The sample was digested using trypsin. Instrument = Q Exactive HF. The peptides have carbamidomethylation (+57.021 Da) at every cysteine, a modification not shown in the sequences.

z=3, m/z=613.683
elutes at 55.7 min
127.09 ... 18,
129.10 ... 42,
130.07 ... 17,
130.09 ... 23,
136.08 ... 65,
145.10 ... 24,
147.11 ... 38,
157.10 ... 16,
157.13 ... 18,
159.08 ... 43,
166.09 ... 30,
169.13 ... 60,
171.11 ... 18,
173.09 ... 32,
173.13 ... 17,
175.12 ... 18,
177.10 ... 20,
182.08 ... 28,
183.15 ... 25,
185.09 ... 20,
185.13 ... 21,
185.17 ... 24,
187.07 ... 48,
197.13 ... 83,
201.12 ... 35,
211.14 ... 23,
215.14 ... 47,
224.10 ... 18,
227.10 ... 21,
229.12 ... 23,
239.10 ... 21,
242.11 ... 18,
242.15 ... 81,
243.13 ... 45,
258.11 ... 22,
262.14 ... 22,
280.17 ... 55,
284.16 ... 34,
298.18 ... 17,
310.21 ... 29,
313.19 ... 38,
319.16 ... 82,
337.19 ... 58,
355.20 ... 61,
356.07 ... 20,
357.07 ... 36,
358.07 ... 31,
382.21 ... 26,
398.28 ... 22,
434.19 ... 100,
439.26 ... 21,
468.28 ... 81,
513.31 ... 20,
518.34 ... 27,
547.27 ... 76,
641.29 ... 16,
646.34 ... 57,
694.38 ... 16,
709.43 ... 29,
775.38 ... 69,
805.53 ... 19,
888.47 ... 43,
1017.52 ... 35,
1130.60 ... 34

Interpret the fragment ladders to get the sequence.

Precursor neutral mass is 1838.027 Da (m/z 613.683, charge state 3+).

y series, C-terminal residue first, counted from water plus a proton (19.018):
y1 147.11: +128.09 = K
y2 262.14: +115.03 = D
y3 319.16: +57.02 = G
y4 434.19: +115.03 = D
y5 547.27: +113.08 = L/I
y6 646.34: +99.07 = V
y7 775.38: +129.04 = E
y8 888.47: +113.09 = L/I
y9 1017.52: +129.05 = E
y10 1130.60: +113.08 = L/I
From the last y ion up to MH+: 708.43 = an open gap

The b series is read from the N-terminus and starts from a proton (1.007):
b? 242.15: +241.14 = perhaps L/I + Q (order unknown)
b? 313.19: +71.04 = A
b? 513.31: +200.12 = perhaps L/I + S, or T + V (order unknown)
b? 709.43: +196.12 = perhaps P + V (order unknown)

The steps fix [gap 241.14]A[gap 200.12][gap 196.12]LELEVLDGDK, where a mass stands for residues that they leave open. Mass does not tell L from I, so L stands for either.

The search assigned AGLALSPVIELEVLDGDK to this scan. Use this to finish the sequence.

AGL accounts for the 241.14 gap (calc. 241.143).
LS accounts for the 200.12 gap (calc. 200.116).
PV accounts for the 196.12 gap (calc. 196.121).
The whole peptide comes to 1838.004 Da, against 1838.027 measured.

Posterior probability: 0.99
Peak identities:
mz,ion
147.11,y1
262.14,y2
319.16,y3
434.19,y4
547.27,y5
646.34,y6
775.38,y7
888.47,y8
1017.52,y9
1130.60,y10
242.15,b3
313.19,b4
513.31,b6
709.43,b8
129.10,y1-H2O
130.09,y1-NH3
280.17,LSP-H2O internal
284.16,SPV internal
298.18,LSP internal
310.21,PVI internal
439.26,PVIE internal